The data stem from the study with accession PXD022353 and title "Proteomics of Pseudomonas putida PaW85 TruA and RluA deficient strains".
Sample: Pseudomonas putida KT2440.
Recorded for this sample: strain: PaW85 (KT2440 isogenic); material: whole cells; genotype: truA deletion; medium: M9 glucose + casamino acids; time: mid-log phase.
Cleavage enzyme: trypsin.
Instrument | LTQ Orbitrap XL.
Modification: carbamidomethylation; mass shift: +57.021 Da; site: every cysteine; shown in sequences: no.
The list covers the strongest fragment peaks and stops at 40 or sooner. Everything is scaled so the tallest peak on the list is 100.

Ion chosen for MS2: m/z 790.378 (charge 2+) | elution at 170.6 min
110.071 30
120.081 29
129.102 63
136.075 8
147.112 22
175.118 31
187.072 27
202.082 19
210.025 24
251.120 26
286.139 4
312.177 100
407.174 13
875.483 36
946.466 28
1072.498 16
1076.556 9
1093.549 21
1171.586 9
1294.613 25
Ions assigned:
mz,ion
120.081,imm. F
129.102,y1-H2O
147.112,y1
187.072,b2
286.139,b3
946.466,y8
1093.549,y9
1294.613,y11
Ranking:
- GEVSNFDDVEELVK, probable
Molecular formula: C68H106N16O27; Backbone bonds with an ion: 5 of 13; Species: Pseudomonas putida; Neutral mass: 1578.741 Da; Stretches of unproven order: G1-E2, S4-N5, D7-V13